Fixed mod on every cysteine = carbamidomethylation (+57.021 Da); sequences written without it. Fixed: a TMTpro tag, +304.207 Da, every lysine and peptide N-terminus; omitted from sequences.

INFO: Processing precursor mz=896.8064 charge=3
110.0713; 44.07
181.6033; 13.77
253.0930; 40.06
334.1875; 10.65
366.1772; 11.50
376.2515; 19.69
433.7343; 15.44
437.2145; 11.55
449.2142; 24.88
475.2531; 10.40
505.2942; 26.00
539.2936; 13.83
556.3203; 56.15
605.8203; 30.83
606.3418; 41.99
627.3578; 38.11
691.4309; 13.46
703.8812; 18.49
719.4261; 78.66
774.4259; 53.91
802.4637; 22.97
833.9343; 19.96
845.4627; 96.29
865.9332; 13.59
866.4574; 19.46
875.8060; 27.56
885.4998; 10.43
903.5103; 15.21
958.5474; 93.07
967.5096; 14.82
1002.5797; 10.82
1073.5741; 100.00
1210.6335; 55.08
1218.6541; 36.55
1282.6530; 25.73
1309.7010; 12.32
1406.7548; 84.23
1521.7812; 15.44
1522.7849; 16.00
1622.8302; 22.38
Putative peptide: AETLM(ox)TVTDPVHDIAFAPNLGR - 99%
Monoisotopic mass: 2687.3913 Da
Matched intensity: 92%
Bond coverage: 17 of 21
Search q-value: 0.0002
Protein match: Nucleoporin SEH1 (Seh1l, Q8R2U0)
Protein positions: 212-233
Organism: Mus musculus
Observed mass: 2687.397 Da
Fragment assignments: 556.3203 (y5) | 627.3578 (y6) | 774.4259 (y7) | 845.4627 (y8) | 958.5474 (y9) | 1073.5741 (y10) | 1210.6335 (y11) | 605.8203 (y11++) | 1309.7010 (y12) | 1406.7548 (y13) | 703.8812 (y13++) | 1521.7812 (y14) | 1622.8302 (y15) | 376.2515 (b1) | 505.2942 (b2) | 606.3418 (b3) | 719.4261 (b4) | 866.4574 (b5) | 967.5096 (b6) | 1282.6530 (b9) | 865.9332 (b13++) | 539.2936 (y5-NH3) | 802.4637 (b5-CH4SO) | 903.5103 (b6-CH4SO) | 1002.5797 (b7-CH4SO) | 1218.6541 (b9-CH4SO) | 691.4309 (a4) | 253.0930 (internal-HD) | 334.1875 (internal-PVH) | 366.1772 (internal-HDI) | 437.2145 (internal-HDIA) | 449.2142 (internal-DPVH) | 110.0713 (imm. H) | 1522.7849 (y14 iso1)

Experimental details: Sample: Mus musculus. The sample: multiplex: pooled TMTpro-16plex channels of mixed experimental conditions. The protease here was trypsin. Instrument: Orbitrap Eclipse (fragmentation by HCD).